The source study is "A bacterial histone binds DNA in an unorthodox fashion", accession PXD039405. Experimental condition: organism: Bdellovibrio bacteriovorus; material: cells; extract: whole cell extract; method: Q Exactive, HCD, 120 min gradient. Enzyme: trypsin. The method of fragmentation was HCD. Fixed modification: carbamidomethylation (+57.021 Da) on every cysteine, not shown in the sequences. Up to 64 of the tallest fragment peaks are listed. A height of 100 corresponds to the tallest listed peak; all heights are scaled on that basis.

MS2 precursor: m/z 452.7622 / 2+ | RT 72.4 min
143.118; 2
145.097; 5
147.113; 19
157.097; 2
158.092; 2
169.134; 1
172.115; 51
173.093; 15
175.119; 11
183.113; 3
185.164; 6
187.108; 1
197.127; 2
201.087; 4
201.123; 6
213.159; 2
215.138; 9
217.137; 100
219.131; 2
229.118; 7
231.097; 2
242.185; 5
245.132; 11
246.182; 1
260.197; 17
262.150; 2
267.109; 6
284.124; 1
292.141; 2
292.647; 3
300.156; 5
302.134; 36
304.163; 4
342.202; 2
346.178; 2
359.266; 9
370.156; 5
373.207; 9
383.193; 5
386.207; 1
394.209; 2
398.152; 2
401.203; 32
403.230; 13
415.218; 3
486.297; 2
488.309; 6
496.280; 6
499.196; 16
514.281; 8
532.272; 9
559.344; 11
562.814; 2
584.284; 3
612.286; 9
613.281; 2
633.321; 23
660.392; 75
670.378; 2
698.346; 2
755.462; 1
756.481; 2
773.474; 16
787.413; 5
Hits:
  MITAEVIK - confident
PTMs: none
Calculated mass: 903.5099 Da
Error: -0.1 ppm
Intensity explained: 65%
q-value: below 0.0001
Peak assignments:
147.113 → y1 +K
260.197 → y2 +I
359.266 → y3 +V
488.309 → y4 +E
559.344 → y5 +A
660.392 → y6 +T
773.474 → y7 +I
245.132 → b2 +MI
346.178 → b3 +T
242.185 → y2-H2O
755.462 → y7-H2O
217.137 → a2
145.097 → TA-CO internal
173.093 → TA internal
185.164 → VI-CO internal
197.127 → IT-H2O internal
201.087 → AE internal
201.123 → EV-CO internal
213.159 → VI internal
215.138 → IT internal
229.118 → EV internal
284.124 → TAE-H2O internal
300.156 → AEV internal
302.134 → TAE internal
342.202 → EVI internal
401.203 → TAEV internal
415.218 → ITAE internal